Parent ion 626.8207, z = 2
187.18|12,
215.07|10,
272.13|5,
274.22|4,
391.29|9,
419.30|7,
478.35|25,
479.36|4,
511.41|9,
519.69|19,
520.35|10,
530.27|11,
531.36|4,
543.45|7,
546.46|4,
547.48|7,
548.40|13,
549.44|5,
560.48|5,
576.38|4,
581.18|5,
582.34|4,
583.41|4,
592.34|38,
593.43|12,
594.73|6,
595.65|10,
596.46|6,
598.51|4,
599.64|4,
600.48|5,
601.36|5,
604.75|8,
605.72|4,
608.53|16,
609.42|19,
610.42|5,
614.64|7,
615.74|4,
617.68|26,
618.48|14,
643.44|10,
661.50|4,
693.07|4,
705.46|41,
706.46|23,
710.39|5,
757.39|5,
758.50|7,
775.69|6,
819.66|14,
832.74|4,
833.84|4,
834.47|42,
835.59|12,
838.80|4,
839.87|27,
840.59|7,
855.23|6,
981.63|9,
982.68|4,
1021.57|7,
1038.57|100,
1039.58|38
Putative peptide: TIGFELNGM[Oxidation]VR
How sure: secure, 99%
Elemental formula: C54H89N15O17S | Calculated monoisotopic mass: 1251.6282 Da | Precursor mass error: -1.0 ppm | Share of listed intensity explained: 64% | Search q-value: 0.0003 | Order taken from the database: G8-M9, V10-R11
Assignments: 274.22 is y2+; 478.35 is y4+; 592.34 is y5+; 705.46 is y6+; 834.47 is y7+; 981.63 is y8+; 1038.57 is y9+; 519.69 is y9++; 576.38 is y10++; 215.07 is b2+; 272.13 is b3+; 419.30 is b4+; 548.40 is b5+; 661.50 is b6+; 1021.57 is y9-NH3+; 530.27 is b5-H2O+; 643.44 is b6-H2O+; 757.39 is b7-H2O+; 758.50 is b7-NH3+; 187.18 is a2+; 391.29 is a4+; 479.36 is y4+ isotope; 531.36 is b5-H2O+ isotope; 549.44 is b5+ isotope; 593.43 is y5+ isotope; 706.46 is y6+ isotope; 835.59 is y7+ isotope; 982.68 is y8+ isotope; 1039.58 is y9+ isotope

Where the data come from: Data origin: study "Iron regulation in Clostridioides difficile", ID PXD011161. In terms of species, the sample is from Clostridioides difficile 050-P50-2011. Proteins were proteolysed with trypsin. Fragmentation: CID; instrument: LTQ Orbitrap Elite. Low-resolution MS/MS; allow 0.5 m/z on fragment masses.